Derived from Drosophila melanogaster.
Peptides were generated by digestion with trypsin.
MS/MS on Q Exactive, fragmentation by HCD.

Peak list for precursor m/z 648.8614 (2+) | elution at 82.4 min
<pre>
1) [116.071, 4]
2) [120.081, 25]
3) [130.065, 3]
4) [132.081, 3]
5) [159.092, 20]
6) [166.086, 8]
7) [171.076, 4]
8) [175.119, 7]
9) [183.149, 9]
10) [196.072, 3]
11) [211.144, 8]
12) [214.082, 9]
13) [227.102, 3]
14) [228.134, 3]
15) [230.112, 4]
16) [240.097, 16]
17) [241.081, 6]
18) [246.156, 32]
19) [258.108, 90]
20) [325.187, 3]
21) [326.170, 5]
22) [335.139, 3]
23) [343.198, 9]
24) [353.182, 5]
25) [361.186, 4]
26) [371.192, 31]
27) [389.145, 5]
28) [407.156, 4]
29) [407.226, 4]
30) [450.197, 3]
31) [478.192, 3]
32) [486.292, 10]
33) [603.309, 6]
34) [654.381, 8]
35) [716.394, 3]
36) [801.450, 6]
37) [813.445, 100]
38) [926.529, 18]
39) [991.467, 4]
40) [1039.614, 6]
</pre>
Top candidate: [+42.0106]-TNIIPIIEDAR (moderate)
Neutral mass: 1295.708 Da
Labelled peaks:
116.071 → a1
175.119 → y1
183.149 → int(IP-CO)
211.144 → int(IP)
228.134 → int(NI)
230.112 → a2
240.097 → b2-H2O
241.081 → b2-NH3
246.156 → y2
258.108 → b2
343.198 → a3
353.182 → b3-H2O
361.186 → y3
371.192 → b3
407.226 → y7²⁺
603.309 → y5
716.394 → y6
813.445 → y7
926.529 → y8
1039.614 → y9